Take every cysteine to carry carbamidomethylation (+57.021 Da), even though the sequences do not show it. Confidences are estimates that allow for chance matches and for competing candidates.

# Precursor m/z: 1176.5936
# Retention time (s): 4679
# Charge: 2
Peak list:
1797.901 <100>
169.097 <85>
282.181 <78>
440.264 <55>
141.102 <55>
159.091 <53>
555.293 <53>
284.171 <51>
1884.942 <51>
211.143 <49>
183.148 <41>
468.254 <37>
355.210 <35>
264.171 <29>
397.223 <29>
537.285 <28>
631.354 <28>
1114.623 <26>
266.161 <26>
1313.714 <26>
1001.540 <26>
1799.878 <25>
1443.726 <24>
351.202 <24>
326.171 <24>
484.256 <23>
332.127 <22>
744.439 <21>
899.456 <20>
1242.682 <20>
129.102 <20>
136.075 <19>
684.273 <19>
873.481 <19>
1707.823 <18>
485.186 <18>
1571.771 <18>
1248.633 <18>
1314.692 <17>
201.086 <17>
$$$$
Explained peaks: 129.102 y1-18 | 136.075 imm Y | 141.102 a2 | 159.091 imm W | 169.097 b2 | 183.148 int(PL-28) | 201.086 int(EA) | 211.143 int(PL) | 264.171 b3-18 | 266.161 y2-18 | 282.181 b3 | 284.171 y2 | 355.210 y3 | 397.223 int(PLW) | 440.264 a4 | 468.254 b4 | 484.256 int(PLWS) | 485.186 int(PEEE) | 537.285 b5-18 | 555.293 b5 | 631.354 y5 | 744.439 y6 | 873.481 y7 | 899.456 y15^2 | 1001.540 y8 | 1114.623 y9 | 1242.682 y10 | 1313.714 y11 | 1797.901 y15 | 1884.942 y16
Leading candidate: APLWSPEEEAQLQELYLAHK
Estimated probability: 0.99
Precursor error: -3.0 ppm
Matched intensity: 84%
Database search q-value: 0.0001
Source protein: Protein timeless homolog (Timeless, Q9R1X4)
Protein positions: 813-832

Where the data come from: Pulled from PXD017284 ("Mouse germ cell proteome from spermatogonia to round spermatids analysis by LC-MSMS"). Sample from Mus musculus. Sample conditions: material: male germ cells; fraction: fraction 2. Protease for the digest: trypsin. Fragment spectra were generated by HCD and measured on Q Exactive HF.